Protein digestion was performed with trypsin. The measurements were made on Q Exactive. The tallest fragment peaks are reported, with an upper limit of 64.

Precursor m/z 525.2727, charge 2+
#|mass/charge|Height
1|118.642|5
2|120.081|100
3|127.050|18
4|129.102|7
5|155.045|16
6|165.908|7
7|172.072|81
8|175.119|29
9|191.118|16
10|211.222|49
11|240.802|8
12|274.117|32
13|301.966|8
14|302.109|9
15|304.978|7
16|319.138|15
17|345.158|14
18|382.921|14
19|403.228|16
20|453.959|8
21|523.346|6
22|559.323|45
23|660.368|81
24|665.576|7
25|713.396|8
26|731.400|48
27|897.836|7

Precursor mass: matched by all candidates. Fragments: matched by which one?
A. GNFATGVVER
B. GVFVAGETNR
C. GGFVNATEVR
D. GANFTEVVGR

The answer is A, GNFATGVVER.

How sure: almost certain
Peak annotations: 120.081 = immonium F, 155.045 = b2-NH3, 172.072 = b2, 175.119 = y1, 302.109 = b3-NH3, 319.138 = b3, 403.228 = y3, 559.323 = y5, 660.368 = y6, 713.396 = y7-H2O, 731.400 = y7